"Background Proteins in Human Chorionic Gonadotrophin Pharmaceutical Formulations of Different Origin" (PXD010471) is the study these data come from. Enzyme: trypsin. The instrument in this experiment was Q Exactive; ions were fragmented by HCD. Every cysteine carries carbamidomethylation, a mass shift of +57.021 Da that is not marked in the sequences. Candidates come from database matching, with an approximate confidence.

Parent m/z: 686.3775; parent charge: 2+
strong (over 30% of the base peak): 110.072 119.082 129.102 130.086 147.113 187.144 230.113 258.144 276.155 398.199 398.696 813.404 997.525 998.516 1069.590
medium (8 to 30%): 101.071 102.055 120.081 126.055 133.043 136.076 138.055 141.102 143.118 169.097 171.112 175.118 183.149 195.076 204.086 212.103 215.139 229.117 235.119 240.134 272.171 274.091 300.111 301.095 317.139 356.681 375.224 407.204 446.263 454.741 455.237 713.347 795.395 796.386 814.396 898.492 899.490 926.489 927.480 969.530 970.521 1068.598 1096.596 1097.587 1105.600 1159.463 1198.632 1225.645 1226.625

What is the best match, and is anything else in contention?
CRPINATLAVEK
ID confidence: 0.99

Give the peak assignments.
immonium E at 102.055; y1-H2O at 129.102; y1-NH3 at 130.086; a1 at 133.043; int. AV-CO at 143.118; y1 at 147.113; int. AV at 171.112; int. TL-CO at 187.144; int. TL at 215.139; int. VE at 229.117; y2-H2O at 258.144; y2 at 276.155; b2-NH3 at 300.111; b2 at 317.139; b6^2 at 356.681; y3 at 375.224; b7-H2O^2 at 398.199; b7-NH3^2 at 398.696; b7^2 at 407.204; y4 at 446.263; b8-H2O^2 at 454.741; b8-NH3^2 at 455.237; b7-H2O at 795.395; b7 at 813.404; a8 at 898.492; a8 13C at 899.490; b8 at 926.489; a9 at 969.530; b9 at 997.525; a10 at 1068.598; b10 at 1096.596; b11 at 1225.645